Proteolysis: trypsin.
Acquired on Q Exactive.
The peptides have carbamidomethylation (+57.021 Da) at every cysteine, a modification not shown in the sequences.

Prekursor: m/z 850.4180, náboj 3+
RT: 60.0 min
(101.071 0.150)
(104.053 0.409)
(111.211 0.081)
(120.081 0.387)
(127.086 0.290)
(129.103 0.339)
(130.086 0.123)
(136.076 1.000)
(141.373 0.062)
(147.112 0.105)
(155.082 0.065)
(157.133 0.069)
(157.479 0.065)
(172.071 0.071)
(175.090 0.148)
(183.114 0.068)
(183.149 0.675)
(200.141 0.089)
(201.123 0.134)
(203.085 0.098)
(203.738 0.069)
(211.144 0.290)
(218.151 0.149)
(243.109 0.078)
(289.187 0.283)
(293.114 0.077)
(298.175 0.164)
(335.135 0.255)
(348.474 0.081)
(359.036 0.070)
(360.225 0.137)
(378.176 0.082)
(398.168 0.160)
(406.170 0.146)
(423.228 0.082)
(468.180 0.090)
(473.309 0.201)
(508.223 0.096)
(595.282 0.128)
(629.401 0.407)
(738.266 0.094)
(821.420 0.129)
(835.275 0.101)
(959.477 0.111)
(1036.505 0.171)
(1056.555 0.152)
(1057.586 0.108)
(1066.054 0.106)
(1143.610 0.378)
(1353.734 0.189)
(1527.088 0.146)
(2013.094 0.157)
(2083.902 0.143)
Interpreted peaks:
- y(1) +K, 147.11
- y(2) +A, 218.15
- y(3) +A, 289.19
- y(4) +A, 360.23
- y(5) +L, 473.31
- y(7) +GV, 629.40
- y(13), 1143.61
- y(15) +PI, 1353.73
- b(2) +AM, 203.09
- b(7), 738.27
- y(1)-18, 129.10
- y(1)-17, 130.09
- y(2)-18, 200.14
- y(2)-17, 201.12
- a(2), 175.09
- internal PI-28, 183.15
- internal PI, 211.14
- internal NQ, 243.11
- internal YE, 293.11
- internal PIS, 298.18
- Imm-Q, 101.07
- Imm-M, 104.05
- Imm-Y, 136.08
Candidates, best first:
1) AMYEDGADVIMPISGGANQGVLAAAK (confidence 0.90)
Molecular formula: C109H177N29O37S2
Theoretical neutral mass: 2548.2302 Da
Share of listed intensity explained: 60%
Protein: Lipoprotein (TPE_1058, S6A8B8)
Residues: 222-247
Residues the ladder does not order: A1-M2, Y3-A7, D8-M11, P12-I13, S14-Q19, G20-V21